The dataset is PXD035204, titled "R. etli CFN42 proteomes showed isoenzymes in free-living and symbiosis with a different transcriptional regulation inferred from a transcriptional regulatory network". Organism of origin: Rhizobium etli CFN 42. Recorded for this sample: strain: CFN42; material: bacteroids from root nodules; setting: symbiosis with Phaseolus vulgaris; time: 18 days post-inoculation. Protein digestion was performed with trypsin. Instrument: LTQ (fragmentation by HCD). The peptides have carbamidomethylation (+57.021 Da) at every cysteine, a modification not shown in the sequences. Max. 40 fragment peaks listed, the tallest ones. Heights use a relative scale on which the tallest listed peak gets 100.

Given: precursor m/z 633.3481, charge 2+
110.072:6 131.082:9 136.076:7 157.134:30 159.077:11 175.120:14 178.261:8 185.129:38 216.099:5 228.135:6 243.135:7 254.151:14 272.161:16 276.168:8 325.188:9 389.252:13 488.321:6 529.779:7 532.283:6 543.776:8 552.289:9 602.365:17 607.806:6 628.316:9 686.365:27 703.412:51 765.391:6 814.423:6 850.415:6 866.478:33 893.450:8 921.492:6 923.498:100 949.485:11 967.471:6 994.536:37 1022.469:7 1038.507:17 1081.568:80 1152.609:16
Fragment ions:
- 175.120: y1
- 276.168: y2
- 389.252: y3
- 488.321: y4
- 602.365: y5
- 703.412: y6
- 866.478: y7
- 923.498: y8
- 994.536: y9
- 1081.568: y10
- 1152.609: y11
- 185.129: b2
- 272.161: b3
- 532.283: y10-H2O^2
- 254.151: b3-H2O
- 325.188: b4-H2O
- 157.134: a2
- 131.082: AS-CO internal
- 159.077: AS internal
- 216.099: TN internal
- 136.076: imm. Y
Peptide: LASAGYTNVITR - confident
Monoisotopic mass: 1264.6776 Da
Bond coverage: 11 of 11
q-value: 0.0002
Protein's organism: Rhizobium etli
Neutral mass: 1264.682 Da